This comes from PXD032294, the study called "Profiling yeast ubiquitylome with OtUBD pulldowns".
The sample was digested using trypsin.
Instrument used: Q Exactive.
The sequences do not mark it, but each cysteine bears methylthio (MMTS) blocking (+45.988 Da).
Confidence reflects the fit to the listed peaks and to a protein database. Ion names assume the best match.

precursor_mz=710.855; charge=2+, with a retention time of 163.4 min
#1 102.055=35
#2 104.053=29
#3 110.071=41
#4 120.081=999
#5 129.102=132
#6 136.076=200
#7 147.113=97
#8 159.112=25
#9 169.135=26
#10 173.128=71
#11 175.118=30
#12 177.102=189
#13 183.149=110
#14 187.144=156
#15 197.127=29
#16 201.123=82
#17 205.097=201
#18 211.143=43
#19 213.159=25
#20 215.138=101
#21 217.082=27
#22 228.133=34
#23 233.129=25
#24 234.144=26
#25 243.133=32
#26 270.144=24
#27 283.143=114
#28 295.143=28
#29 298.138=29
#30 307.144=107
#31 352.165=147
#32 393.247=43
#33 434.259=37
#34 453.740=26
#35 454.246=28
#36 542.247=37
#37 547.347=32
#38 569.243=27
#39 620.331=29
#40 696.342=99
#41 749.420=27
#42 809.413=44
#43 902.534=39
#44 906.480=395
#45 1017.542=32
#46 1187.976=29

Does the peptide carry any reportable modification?
No, nothing to report.

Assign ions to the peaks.
147.11 y1+ | 234.14 y2+ | 434.26 y4+ | 547.35 y5+ | 696.34 y6+ | 906.48 y8+ | 453.74 y8++ | 205.10 b2+ | 352.17 b3+ | 129.10 y1-H2O+ | 177.10 a2+ | 173.13 int LS-CO | 183.15 int PL-CO | 201.12 int LS | 211.14 int PL | 295.14 int FF | 120.08 Imm-F | 136.08 Imm-Y | 454.25 y8++ isotope

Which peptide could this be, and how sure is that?
GFFYPLCLSLSK (confident, 99%)

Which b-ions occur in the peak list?
b2 and b3.

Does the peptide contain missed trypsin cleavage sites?
Count: 0.